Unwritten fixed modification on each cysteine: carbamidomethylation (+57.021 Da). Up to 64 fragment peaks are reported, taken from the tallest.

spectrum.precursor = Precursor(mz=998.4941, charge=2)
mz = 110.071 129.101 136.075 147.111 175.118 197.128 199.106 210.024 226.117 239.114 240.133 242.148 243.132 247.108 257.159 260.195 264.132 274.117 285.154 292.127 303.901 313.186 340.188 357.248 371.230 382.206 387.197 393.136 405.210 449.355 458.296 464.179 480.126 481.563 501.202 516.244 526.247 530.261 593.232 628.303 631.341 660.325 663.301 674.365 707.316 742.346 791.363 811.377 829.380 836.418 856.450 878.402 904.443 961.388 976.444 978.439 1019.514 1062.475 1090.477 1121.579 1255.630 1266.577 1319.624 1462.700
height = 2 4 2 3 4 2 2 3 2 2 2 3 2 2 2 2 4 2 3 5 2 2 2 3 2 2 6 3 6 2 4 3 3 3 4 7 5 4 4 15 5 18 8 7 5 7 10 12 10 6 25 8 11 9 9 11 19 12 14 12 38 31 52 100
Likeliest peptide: QYLEPVGFECVSETPLK, probability 99%
Mods: only the fixed ones; Molecular formula: C90H138N20O29S; Calculated mass: 1994.9659 Da; Mass error: +3.9 ppm; Matched intensity: 33%; Backbone bonds with an ion: 9 of 16; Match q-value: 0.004; Protein: Thiopurine S-methyltransferase (PPAR00522_LOCUS8083, A0A6U0VE35)
Annotated peaks:
y1-H2O	129.10
Y immonium	136.08
y1	147.11
y2	260.20
a2	264.13
b2-H2O	274.12
b2	292.13
y3	357.25
b3-H2O	387.20
b3	405.21
y4	458.30
b4-H2O	516.24
y6	674.37
y11	1266.58
y13	1462.70

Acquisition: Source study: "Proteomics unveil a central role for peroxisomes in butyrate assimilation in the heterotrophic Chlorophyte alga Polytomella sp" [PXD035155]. Source species: Polytomella sp. SAG 198.80. Sample conditions: strain: SAG 198.80; material: cells; medium: HAP medium with acetate (1 gC/L); time: exponential growth phase. enzyme=trypsin. Acquisition instrument: Q Exactive HF.